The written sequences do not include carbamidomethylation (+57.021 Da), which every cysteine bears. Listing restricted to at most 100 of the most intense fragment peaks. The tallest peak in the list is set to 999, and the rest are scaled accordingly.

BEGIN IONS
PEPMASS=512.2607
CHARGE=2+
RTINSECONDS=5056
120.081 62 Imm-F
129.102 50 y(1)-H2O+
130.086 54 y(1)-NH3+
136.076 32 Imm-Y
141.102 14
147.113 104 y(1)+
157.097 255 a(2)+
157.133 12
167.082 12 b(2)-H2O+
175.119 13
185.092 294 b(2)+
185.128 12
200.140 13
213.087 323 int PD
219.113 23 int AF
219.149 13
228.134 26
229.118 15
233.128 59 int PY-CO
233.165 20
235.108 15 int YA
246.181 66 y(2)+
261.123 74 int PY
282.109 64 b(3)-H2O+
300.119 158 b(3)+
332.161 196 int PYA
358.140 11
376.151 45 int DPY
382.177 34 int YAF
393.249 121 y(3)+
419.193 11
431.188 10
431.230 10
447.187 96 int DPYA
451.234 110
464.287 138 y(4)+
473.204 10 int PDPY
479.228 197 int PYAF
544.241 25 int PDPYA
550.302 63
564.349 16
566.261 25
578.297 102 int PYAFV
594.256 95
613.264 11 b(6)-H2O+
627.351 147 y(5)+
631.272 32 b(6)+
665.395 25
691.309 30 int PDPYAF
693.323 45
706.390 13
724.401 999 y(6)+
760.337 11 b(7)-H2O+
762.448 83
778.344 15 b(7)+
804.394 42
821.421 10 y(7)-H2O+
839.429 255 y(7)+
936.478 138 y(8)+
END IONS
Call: SPDPYAFVK
Probability correct: 99%
Modifications: none
Chemical formula: C49H70N10O14
Calculated mass: 1022.5073 Da
Error: -0.4 ppm
Intensity explained: 86%
Bonds covered: 8 of 8
Protein match: ADP/ATP translocase (g.14625, A0A1B6FIQ2)
Protein positions: 3-11
Cleavage: one end was not made by the enzyme
Order not shown by the fragments: none

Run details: Recorded for this sample: organism: Cuerna striata; material: spermatostyles (pooled from several males); extract: SDS-PAGE gel slice, in-gel tryptic digest; fraction: gel slice 4. Enzyme used for proteolysis: trypsin. The data come from Orbitrap Fusion Lumos.